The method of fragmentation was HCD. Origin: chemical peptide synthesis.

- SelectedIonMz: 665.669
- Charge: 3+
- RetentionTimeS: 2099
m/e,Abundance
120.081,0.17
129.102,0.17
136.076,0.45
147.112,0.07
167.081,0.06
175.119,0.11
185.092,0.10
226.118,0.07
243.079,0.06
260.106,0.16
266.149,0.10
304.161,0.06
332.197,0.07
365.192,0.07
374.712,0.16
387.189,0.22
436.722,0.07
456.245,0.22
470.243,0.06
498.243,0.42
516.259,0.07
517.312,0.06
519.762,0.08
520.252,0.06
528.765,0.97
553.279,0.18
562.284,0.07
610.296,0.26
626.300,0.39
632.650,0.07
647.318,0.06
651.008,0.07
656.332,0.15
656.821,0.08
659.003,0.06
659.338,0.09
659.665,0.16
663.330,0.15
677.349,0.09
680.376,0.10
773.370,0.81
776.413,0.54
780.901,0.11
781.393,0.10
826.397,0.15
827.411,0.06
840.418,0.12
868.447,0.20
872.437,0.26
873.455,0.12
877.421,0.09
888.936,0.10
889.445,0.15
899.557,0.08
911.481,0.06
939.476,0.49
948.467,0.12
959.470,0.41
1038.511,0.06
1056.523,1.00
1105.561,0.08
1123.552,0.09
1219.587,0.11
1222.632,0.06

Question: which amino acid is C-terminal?
The residue is arginine (R).

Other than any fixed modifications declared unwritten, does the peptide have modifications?
Yes, the peptide carries carbamidomethylation on C2.

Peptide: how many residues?
Number of residues: 17.

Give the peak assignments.
y1 = 175.119 | y2 = 304.161 | y4 = 498.243 | y5 = 626.300 | y6 = 773.370 | y6(2+) = 387.189 | y7 = 872.437 | y7(2+) = 436.722 | y8 = 959.470 | y9 = 1056.523 | y9(2+) = 528.765 | y10 = 1219.587 | y10(2+) = 610.296 | y15(2+) = 868.447 | y16(2+) = 948.467 | y16(3+) = 632.650 | b2 = 260.106 | b5 = 516.259 | b6 = 663.330 | b7 = 776.413 | b8 = 939.476 | b8(2+) = 470.243 | b10 = 1123.552 | b10(2+) = 562.284 | b11 = 1222.632 | y9-H2O = 1038.511 | y9-H2O(2+) = 519.762 | y9-NH3(2+) = 520.252 | b10-H2O(2+) = 553.279 | a8 = 911.481 | prec-H2O(3+) = 659.665 | PS-H2O internal = 167.081 | PS internal = 185.092 | AFI internal = 332.197 | imm. F = 120.081 | imm. Y = 136.076

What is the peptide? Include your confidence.
- VC(+57.02)GKAFIYPSVFQGHER | 0.99